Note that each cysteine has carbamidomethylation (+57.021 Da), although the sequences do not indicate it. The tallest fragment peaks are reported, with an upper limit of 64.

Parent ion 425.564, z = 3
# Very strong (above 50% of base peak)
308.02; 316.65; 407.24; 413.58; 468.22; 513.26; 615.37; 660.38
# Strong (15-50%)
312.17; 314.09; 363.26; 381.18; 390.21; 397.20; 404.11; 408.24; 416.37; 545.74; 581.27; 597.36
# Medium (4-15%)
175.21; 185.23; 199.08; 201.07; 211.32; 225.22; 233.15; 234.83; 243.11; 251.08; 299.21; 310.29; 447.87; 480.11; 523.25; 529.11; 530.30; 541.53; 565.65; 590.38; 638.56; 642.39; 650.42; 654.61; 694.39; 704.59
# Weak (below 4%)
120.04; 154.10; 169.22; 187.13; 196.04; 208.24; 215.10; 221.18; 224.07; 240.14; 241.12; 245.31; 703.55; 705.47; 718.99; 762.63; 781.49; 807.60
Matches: {"KVIDGFFSSFK": "90%"}
PTMs: none; Share of listed intensity explained: 46%; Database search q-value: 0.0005; Precursor neutral mass: 1273.670 Da
Fragment ions:
120.04  immonium F
234.83  y4^2
299.21  y5-H2O^2
308.02  y5^2
363.26  y3-H2O
381.18  y3
404.11  b7^2
447.87  b8^2
468.22  y4
513.26  b5
615.37  y5
642.39  b6-H2O
660.38  b6

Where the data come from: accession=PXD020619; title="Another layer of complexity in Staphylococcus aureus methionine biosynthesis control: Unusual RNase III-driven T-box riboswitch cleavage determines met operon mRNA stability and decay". The sample derives from Staphylococcus aureus subsp. aureus str. Newman. Recorded for this sample: strain: Newman; material: cells; medium: chemically defined medium without methionine; treatment: methionine addition after methionine deprivation; dose: 10 mM methionine. Proteins were subjected to digestion with trypsin. Fragment tolerance: 0.5 m/z.